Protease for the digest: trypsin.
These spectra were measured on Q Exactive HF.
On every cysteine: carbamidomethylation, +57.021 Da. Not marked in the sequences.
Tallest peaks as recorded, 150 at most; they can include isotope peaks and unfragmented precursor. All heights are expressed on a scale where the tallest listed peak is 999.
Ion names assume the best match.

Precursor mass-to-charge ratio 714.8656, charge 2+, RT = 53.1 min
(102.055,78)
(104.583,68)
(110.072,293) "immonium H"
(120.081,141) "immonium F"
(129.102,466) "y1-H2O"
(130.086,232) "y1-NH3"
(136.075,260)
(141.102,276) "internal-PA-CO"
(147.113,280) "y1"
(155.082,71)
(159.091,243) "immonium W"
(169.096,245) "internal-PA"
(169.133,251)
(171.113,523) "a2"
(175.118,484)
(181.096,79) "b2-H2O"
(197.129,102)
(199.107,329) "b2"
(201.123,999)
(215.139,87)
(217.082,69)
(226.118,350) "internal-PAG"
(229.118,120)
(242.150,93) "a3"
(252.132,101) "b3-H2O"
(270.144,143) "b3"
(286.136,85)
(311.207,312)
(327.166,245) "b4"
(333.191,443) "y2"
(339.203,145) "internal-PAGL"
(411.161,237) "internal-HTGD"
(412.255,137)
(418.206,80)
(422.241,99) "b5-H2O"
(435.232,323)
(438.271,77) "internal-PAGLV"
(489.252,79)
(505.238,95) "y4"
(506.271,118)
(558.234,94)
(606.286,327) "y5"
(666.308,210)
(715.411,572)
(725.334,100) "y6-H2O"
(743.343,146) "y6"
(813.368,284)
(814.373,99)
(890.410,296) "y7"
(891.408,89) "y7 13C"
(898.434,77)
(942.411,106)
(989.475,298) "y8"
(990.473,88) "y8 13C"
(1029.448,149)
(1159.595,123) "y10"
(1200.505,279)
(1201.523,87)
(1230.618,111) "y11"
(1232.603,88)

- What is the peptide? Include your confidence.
  TPAGLVFHTGDWK
Estimated probability: 99%
Other candidates: -

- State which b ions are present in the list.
  b2, b3 and b4.

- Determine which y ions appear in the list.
  y1, y2, y4, y5, y6, y7, y8, y10 and y11.

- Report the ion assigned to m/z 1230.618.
  You are looking at y11 at m/z 1230.618, which corresponds to the last 11 residues (AGLVFHTGDWK), charge 1+.